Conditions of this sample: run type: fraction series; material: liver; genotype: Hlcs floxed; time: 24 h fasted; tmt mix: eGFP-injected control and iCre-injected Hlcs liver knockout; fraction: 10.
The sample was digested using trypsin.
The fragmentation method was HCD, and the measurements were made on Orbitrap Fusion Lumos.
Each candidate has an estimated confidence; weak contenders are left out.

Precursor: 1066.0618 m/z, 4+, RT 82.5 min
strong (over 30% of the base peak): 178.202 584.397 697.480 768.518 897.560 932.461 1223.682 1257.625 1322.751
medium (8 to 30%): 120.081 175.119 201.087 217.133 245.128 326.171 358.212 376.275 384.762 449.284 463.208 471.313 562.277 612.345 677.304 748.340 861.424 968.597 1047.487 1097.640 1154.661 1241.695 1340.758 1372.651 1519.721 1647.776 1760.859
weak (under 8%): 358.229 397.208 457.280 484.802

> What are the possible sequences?
[TMT6plex]-QIILAEAEGSVPFLVSATSGTTVLGAFDPLDAIADVC[Carbamidomethyl]QR - secure

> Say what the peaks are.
{"120.081": "immonium F", "175.119": "y(1)", "201.087": "AE internal", "217.133": "PF-28 internal", "245.128": "PF internal", "326.171": "DPL internal", "358.212": "PFL internal", "358.229": "b(1)", "397.208": "PLDA internal", "457.280": "VPFL internal", "463.208": "y(3)", "471.313": "b(2)", "562.277": "y(4)", "584.397": "b(3)", "677.304": "y(5)", "697.480": "b(4)", "748.340": "y(6)", "768.518": "b(5)", "861.424": "y(7)", "897.560": "b(6)", "932.461": "y(8)", "968.597": "b(7)", "1047.487": "y(9)", "1097.640": "b(8)", "1154.661": "b(9)", "1223.682": "b(10)-18", "1241.695": "b(10)", "1257.625": "y(11)", "1322.751": "b(11)-18", "1340.758": "b(11)", "1372.651": "y(12)", "1519.721": "y(13)", "1647.776": "y(15)", "1760.859": "y(16)"}

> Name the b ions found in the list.
b1, b2, b3, b4, b5, b6, b7, b8, b9, b10 and b11.

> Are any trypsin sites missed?
No missed cleavages.

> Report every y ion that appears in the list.
y1, y3, y4, y5, y6, y7, y8, y9, y11, y12, y13, y15 and y16.